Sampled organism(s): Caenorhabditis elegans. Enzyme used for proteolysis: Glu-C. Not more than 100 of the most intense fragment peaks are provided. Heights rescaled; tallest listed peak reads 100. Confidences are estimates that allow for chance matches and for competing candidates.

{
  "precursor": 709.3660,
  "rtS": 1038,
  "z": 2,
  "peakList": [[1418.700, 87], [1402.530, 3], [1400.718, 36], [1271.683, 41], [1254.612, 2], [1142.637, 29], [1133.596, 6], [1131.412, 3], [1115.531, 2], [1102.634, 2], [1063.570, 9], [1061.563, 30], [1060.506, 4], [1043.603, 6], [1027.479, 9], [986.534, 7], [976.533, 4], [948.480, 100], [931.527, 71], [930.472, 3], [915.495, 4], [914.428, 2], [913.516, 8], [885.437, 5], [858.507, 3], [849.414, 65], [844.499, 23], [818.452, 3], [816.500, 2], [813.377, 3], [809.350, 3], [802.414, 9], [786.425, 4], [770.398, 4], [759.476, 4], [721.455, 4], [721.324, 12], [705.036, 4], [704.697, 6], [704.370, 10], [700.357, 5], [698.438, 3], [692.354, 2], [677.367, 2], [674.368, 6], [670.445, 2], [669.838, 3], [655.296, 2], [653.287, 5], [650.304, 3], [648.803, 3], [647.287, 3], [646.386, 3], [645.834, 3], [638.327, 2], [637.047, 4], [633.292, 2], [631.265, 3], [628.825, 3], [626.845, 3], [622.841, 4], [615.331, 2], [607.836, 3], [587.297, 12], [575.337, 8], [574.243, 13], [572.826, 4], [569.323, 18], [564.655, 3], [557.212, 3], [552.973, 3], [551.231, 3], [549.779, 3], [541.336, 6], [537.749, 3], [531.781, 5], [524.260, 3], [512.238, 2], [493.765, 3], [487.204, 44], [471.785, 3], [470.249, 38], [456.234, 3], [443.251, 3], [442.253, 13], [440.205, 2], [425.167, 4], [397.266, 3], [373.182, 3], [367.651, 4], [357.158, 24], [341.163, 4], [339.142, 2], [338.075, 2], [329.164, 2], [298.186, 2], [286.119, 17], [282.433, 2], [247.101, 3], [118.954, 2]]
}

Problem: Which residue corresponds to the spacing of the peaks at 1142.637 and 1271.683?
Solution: The match is glutamate (E): gap 129.046, residue mass 129.043.

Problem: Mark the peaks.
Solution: y5 = 574.24; y6 +F = 721.32; y7 +K = 849.41; y8 +V = 948.48; y9 +I = 1061.56; b6 = 569.32; b8 +KF = 844.50; b9 +S = 931.53; b11 +PN = 1142.64; b12 +E = 1271.68; y5-NH3 = 557.21; y8-H2O = 930.47; b9-H2O = 913.52; b12-NH3 = 1254.61; a6 = 541.34; a8 = 816.50; precursor-H2O++ = 700.36

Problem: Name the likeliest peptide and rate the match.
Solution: GDLAIVKFSPNEQ (prob. 99%)

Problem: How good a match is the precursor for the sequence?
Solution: The calculated m/z comes out at 709.3697, for an error of -5.2 ppm.

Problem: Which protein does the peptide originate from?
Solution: Glutamyl endopeptidase (sspA, P0C1U8, Staphylococcus aureus), residues 160 to 172.

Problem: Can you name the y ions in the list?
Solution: y5, y6, y7, y8 and y9.

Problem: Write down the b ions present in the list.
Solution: b6, b8, b9, b11 and b12.